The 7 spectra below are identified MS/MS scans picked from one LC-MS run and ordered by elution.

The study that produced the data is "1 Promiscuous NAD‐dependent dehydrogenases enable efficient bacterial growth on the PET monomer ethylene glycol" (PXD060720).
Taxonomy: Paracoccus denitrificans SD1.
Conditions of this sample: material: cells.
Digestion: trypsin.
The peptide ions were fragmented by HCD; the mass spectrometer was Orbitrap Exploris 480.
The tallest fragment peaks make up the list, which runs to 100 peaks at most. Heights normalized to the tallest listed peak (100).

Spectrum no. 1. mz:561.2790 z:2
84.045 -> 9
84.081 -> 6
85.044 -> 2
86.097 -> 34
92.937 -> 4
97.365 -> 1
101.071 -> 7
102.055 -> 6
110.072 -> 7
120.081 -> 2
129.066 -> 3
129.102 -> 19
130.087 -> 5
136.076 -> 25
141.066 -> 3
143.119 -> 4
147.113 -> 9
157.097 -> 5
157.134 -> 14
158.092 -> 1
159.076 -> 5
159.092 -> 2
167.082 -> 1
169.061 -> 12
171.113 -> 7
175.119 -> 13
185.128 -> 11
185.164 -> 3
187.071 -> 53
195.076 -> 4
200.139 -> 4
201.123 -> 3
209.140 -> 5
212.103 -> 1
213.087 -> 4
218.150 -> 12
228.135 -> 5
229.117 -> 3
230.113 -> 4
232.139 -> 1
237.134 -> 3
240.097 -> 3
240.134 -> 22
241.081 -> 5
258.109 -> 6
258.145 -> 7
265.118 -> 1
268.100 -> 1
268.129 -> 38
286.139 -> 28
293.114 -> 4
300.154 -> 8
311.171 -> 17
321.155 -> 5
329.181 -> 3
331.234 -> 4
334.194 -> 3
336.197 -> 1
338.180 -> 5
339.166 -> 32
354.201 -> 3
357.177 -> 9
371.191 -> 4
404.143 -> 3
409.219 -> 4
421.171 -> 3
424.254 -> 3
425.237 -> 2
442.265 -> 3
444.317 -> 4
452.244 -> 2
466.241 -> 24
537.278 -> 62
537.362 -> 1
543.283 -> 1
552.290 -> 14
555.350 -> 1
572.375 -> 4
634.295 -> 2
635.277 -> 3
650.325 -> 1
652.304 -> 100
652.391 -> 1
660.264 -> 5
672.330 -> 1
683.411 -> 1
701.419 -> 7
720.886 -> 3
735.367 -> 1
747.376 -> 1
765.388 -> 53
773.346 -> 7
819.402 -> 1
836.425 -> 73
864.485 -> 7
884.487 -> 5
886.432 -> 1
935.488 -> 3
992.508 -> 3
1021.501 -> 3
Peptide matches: {"EGVALDAGAYR": "90%"}
Chemical formula: C48H76N14O17
Neutral mass: 1120.543 Da
Peak assignments: 652.304 (y6+) | 836.425 (y8+) | 537.278 (y5+) | 187.071 (b2+) | 765.388 (y7+) | 268.129 (b3-H2O+) | 86.097 (imm. L/I) | 339.166 (b4-H2O+) | 286.139 (b3+) | 136.076 (imm. Y) | 466.241 (y4+) | 129.102 (int. GV-CO) | 157.134 (int. AL-CO) | 175.119 (y1+) | 169.061 (b2-H2O+) | 185.128 (int. AL) | 84.045 (imm. E-H2O) | 357.177 (b4+) | 300.154 (int. ALD) | 258.145 (a3+) | 101.071 (int. AG-CO) | 171.113 (int. VA) | 102.055 (a1+) | 321.155 (y2-NH3+) | 228.135 (int. GVA) | 159.076 (a2+) | 157.097 (int. GV) | 338.180 (y2+) | 371.191 (int. ALDA) | 143.119 (int. VA-CO) | 409.219 (y3+) | 935.488 (y9+) | 635.277 (y6-NH3+) | 329.181 (a4+) | 129.066 (int. AG) | 992.508 (y10+) | 201.123 (int. LD-CO) | 229.117 (int. LD) | 634.295 (y6-H2O+) | 158.092 (y1-NH3+) | 819.402 (y8-NH3+) | 747.376 (y7-H2O+)
Probable second peptide in the scan: QEYEQLIAK, 2+, precursor 561.30. Ions: 147.113 (y1+) | 218.150 (y2+) | 258.109 (b2+) | 331.234 (y3+) | 421.171 (b3+) | 444.317 (y4+) | 572.375 (y5+) | 701.419 (y6+) | 864.485 (y7+)

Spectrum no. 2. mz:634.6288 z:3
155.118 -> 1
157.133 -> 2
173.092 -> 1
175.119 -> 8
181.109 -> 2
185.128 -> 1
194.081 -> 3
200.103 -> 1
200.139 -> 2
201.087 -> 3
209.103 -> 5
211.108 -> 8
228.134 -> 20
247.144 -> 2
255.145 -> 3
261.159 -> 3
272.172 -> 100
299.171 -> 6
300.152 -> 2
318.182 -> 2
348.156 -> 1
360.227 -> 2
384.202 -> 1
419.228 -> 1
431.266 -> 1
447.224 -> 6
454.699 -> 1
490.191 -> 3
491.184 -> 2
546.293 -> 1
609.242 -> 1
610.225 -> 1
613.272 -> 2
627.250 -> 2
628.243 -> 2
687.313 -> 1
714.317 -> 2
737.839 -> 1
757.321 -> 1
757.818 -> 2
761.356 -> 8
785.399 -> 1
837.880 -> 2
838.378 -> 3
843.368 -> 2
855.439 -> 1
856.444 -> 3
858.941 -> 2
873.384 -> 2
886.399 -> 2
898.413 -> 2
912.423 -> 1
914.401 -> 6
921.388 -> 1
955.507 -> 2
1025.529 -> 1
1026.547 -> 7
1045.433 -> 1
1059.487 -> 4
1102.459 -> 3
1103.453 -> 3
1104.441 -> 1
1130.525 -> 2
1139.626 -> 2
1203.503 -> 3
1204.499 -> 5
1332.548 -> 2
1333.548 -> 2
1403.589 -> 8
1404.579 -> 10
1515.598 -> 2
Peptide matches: {"VQAETGGDFVHPYNDPR": "99%"}
Chemical formula: C83H120N24O28
Neutral mass: 1900.865 Da
Peak assignments: 272.172 (y2+) | 228.134 (b2+) | 211.108 (b2-NH3+) | 175.119 (y1+) | 761.356 (y6+) | 299.171 (b3+) | 490.191 (int. PYND) | 838.378 (y15++ 13C) | 255.145 (y2-NH3+) | 201.087 (int. AE) | 898.413 (y7+) | 247.144 (int. FV) | 837.880 (y15++) | 200.139 (a2+) | 200.103 (int. QA) | 737.839 (y13++) | 687.313 (y12++) | 384.202 (int. FVH) | 173.092 (int. AE-CO)

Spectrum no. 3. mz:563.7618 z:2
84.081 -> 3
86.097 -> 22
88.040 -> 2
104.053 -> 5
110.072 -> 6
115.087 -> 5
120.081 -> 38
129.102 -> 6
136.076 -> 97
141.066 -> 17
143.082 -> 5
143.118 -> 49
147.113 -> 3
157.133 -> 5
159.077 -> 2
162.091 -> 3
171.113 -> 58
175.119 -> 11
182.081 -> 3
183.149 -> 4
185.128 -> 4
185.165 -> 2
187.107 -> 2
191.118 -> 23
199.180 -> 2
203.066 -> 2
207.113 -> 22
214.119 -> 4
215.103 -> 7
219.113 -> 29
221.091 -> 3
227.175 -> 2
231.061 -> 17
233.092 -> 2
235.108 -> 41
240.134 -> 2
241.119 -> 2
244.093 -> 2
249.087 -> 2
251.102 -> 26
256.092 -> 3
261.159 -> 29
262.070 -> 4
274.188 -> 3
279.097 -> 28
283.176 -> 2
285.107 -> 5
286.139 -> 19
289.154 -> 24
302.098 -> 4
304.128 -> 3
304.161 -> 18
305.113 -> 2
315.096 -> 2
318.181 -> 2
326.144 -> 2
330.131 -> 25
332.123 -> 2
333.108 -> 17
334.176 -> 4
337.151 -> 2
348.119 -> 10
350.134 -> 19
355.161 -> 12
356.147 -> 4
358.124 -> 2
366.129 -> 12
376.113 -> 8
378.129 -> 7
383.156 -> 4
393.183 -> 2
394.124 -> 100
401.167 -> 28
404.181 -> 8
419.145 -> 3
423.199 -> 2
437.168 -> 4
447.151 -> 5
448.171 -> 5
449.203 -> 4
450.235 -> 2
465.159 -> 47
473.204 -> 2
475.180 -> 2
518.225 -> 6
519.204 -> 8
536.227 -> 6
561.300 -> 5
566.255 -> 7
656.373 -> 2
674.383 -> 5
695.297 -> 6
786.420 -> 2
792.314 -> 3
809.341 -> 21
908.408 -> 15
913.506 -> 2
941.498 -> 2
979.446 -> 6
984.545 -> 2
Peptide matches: {"FAVNEFDER": "99%"}
Chemical formula: C50H71N13O17
Neutral mass: 1125.509 Da
Peak assignments: 120.081 (imm. F) | 219.113 (b2+) | 191.118 (a2+) | 809.341 (y6+) | 304.161 (y2+) | 908.408 (y7+) | 175.119 (y1+) | 566.255 (y4+) | 695.297 (y5+) | 979.446 (y8+) | 792.314 (y6-NH3+) | 88.040 (imm. D) | 318.181 (b3+)

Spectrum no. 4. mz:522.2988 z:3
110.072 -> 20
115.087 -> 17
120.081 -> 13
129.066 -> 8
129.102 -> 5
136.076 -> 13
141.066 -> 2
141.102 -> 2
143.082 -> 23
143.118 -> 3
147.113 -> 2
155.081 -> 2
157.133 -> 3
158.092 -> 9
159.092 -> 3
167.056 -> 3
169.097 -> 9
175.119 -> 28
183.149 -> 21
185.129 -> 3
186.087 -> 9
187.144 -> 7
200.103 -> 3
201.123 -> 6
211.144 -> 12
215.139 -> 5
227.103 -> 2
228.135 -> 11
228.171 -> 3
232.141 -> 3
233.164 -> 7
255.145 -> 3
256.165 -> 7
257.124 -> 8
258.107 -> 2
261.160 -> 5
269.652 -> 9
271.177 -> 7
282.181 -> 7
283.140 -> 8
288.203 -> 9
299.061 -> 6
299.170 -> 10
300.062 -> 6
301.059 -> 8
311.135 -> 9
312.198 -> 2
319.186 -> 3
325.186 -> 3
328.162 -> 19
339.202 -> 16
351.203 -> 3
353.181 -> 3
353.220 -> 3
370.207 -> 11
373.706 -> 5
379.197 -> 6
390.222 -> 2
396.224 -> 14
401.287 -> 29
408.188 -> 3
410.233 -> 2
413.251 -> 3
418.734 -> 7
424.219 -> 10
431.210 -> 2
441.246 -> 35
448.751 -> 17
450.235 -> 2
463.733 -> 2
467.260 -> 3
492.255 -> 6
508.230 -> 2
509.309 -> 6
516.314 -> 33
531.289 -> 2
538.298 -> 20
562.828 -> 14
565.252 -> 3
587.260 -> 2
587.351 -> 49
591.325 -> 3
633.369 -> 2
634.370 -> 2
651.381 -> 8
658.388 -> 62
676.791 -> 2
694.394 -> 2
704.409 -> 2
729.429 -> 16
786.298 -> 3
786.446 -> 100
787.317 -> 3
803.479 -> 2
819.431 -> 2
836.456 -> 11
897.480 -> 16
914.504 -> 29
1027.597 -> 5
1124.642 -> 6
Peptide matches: {"AAINAPIQGAAADIIR": "99%"}
Chemical formula: C68H117N21O21
Neutral mass: 1563.875 Da
Peak assignments: 786.446 (y8+) | 658.388 (y6+) | 587.351 (y5+) | 441.246 (b5+) | 516.314 (y4+) | 914.504 (y9+) | 401.287 (y3+) | 175.119 (y1+) | 143.082 (b2+) | 183.149 (int. PI-CO) | 538.298 (b6+) | 328.162 (int. QGAA) | 115.087 (a2+) | 448.751 (y9-H2O++) | 729.429 (y7+) | 897.480 (y9-NH3+) | 339.202 (int. PIQ) | 562.828 (y11++) | 396.224 (int. INAP) | 211.144 (int. PI) | 836.456 (b9+) | 228.135 (int. IN) | 370.207 (b4+) | 424.219 (b5-NH3+) | 299.170 (int. AIN) | 186.087 (int. NA) | 169.097 (int. AP) | 288.203 (y2+) | 158.092 (y1-NH3+) | 257.124 (int. QGA) | 283.140 (int. NAP) | 651.381 (b7+) | 129.066 (int. GA) | 282.181 (int. API) | 271.177 (y2-NH3+) | 256.165 (b3+) | 1124.642 (y11+) | 1027.597 (y10+) | 413.251 (a5+) | 467.260 (int. PIQGA) | 228.171 (a3+) | 185.129 (int. AI) | 157.133 (int. AI-CO) | 200.103 (int. GAA) | 353.181 (b4-NH3+) | 258.107 (int. AAD) | 819.431 (b9-NH3+) | 633.369 (b7-H2O+) | 141.102 (int. AP-CO)

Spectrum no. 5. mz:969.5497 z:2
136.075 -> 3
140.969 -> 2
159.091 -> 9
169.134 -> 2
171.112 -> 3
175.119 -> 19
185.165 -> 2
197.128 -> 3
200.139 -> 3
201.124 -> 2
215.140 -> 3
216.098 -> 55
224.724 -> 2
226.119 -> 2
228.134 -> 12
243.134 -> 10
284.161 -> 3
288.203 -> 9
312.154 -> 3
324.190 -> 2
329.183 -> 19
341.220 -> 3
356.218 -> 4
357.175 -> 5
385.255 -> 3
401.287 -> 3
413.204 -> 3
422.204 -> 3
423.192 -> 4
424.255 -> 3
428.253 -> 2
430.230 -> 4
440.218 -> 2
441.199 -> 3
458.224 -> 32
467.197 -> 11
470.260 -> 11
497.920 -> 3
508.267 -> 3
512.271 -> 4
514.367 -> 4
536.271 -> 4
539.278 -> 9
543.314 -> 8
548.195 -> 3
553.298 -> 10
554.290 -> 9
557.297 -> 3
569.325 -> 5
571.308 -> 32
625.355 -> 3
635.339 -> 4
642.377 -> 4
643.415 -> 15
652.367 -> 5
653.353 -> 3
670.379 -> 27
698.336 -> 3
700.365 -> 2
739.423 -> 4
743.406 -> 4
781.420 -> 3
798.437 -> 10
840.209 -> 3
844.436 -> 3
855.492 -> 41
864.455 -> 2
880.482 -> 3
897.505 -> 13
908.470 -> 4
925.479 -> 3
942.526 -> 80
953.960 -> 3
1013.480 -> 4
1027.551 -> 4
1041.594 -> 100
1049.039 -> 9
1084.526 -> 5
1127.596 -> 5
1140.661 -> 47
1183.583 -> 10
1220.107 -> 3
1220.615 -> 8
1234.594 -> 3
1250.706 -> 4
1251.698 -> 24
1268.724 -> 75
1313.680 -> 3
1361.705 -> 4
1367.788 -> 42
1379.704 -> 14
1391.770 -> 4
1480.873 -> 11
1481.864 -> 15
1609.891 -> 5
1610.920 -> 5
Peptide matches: {"TNIELVQVVSPDEIILR": "99%"}
Chemical formula: C86H148N22O28
Neutral mass: 1937.085 Da
Peak assignments: 1041.594 (y9+) | 942.526 (y8+) | 1268.724 (y11+) | 216.098 (b2+) | 1140.661 (y10+) | 1367.788 (y12+) | 855.492 (y7+) | 571.308 (b5+) | 458.224 (b4+) | 670.379 (b6+) | 1251.698 (y11-NH3+) | 329.183 (b3+) | 175.119 (y1+) | 1481.864 (y13+ 13C) | 643.415 (y5+) | 897.505 (b8+) | 228.134 (int. NI) | 1480.873 (y13+) | 470.260 (int. NIEL) | 243.134 (int. IE) | 798.437 (b7+) | 553.298 (b5-H2O+) | 288.203 (y2+) | 543.314 (a5+) | 357.175 (int. NIE) | 652.367 (b6-H2O+) | 1250.706 (y11-H2O+) | 356.218 (int. IEL) | 430.230 (a4+) | 514.367 (y4+) | 880.482 (b8-NH3+) | 401.287 (y3+) | 653.353 (b6-NH3+) | 441.199 (b4-NH3+) | 341.220 (int. LVQ) | 215.140 (int. IE-CO) | 200.139 (int. NI-CO) | 284.161 (int. VSP) | 312.154 (b3-NH3+) | 440.218 (b4-H2O+)

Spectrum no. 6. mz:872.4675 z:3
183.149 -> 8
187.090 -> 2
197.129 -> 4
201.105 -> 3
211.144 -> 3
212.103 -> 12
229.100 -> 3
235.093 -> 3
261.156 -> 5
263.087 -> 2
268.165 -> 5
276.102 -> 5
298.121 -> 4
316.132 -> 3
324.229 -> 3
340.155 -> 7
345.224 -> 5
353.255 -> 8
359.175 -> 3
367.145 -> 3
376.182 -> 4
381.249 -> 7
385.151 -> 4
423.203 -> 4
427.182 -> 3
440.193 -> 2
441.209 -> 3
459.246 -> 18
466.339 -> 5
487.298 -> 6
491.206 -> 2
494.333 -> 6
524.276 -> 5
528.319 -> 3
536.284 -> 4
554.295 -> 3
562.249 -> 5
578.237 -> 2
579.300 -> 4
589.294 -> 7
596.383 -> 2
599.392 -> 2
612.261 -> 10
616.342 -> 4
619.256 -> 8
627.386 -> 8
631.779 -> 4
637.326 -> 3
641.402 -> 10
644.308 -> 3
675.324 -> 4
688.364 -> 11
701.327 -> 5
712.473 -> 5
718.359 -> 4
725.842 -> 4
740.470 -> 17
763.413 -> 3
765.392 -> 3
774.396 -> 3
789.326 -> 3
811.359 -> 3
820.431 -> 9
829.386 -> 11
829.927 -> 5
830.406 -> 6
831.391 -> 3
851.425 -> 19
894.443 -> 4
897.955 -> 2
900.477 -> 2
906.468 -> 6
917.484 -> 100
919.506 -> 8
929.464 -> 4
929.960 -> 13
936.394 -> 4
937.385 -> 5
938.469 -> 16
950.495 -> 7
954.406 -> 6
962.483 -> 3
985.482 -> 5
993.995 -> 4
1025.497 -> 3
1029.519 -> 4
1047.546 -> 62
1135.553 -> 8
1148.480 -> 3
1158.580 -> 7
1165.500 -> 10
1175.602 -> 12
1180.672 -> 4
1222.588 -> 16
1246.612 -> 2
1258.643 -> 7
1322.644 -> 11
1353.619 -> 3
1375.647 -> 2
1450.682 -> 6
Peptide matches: {"LGPILFVPGANTLM(ox)QPVYVEDVAR": "99%"}
Chemical formula: C120H191N29O34S
Neutral mass: 2614.381 Da
Peak assignments: 1047.546 (y9+) | 851.425 (y7+) | 740.470 (b7+) | 938.469 (y17++) | 929.960 (y17-NH3++) | 1175.602 (y10+) | 1322.644 (y11+) | 688.364 (y6+) | 641.402 (b6+) | 353.255 (a4+) | 950.495 (y8+) | 1258.643 (y11-CH4SO+) | 1158.580 (y10-NH3+) | 589.294 (y5+) | 381.249 (b4+) | 494.333 (b5+) | 906.468 (y17-CH4SO++) | 712.473 (a7+) | 345.224 (y3+) | 524.276 (y9++) | 268.165 (b3+) | 466.339 (a5+) | 718.359 (y12++) | 1180.672 (b12+) | 579.300 (y10-H2O++) | 929.464 (y17-H2O++) | 441.209 (int. PGANT) | 554.295 (int. PGANTL) | 324.229 (int. PIL)
Probable second peptide in the scan: MMENLSTFPNPMSSMPGFEALQR, 3+, precursor 872.40. Ions: 263.087 (b2+) | 487.298 (y4+) | 616.342 (y5+) | 619.256 (b5+) | 763.413 (y6+) | 820.431 (y7+) | 917.484 (y8+) | 954.406 (b8+) | 1135.553 (y10+) | 1165.500 (b10+) | 1222.588 (y11+) | 1450.682 (y13+)

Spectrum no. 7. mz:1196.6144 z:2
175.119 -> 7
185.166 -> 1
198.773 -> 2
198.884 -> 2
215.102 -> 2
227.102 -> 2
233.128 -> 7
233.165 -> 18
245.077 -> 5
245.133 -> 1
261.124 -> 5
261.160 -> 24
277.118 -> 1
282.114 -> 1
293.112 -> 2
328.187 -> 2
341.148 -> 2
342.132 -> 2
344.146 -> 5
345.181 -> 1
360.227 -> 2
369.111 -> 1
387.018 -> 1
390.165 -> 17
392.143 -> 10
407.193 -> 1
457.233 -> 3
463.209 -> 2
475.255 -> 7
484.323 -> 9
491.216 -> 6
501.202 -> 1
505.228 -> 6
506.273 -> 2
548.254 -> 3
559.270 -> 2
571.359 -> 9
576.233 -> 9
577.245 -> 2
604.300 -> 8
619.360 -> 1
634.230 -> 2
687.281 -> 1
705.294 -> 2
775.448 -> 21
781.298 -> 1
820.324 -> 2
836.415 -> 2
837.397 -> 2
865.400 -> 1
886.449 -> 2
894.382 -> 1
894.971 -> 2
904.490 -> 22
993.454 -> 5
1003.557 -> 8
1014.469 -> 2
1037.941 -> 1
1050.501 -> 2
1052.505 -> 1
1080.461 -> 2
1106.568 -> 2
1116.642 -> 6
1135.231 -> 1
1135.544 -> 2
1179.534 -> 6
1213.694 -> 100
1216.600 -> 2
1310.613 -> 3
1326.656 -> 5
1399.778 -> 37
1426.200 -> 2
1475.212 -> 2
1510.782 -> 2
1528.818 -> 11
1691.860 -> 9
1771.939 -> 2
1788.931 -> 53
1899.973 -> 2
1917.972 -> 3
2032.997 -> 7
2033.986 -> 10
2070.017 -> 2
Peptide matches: {"FLVDEPYEWPLVEGFSPLVR": "99%"}
Chemical formula: C116H166N24O31
Neutral mass: 2391.214 Da
Peak assignments: 1213.694 (y11+) | 1788.931 (y15+) | 1399.778 (y12+) | 261.160 (b2+) | 904.490 (y8+) | 775.448 (y7+) | 233.165 (a2+) | 390.165 (int. EPY) | 1528.818 (y13+) | 2033.986 (y17+ 13C) | 571.359 (y5+) | 484.323 (y4+) | 1691.860 (y14+) | 1003.557 (y9+) | 604.300 (b5+) | 175.119 (y1+) | 233.128 (int. PY-CO) | 475.255 (b4+) | 2032.997 (y17+) | 1179.534 (b9+) | 1116.642 (y10+) | 245.077 (int. DE) | 993.454 (b8+) | 261.124 (int. PY) | 344.146 (int. VDE) | 1917.972 (y16+) | 457.233 (int. LVDE) | 360.227 (b3+) | 215.102 (int. VD) | 227.102 (int. EP) | 894.971 (y15++) | 328.187 (int. LVD) | 886.449 (y15-NH3++) | 342.132 (int. DEP) | 293.112 (int. YE) | 1899.973 (y16-H2O+)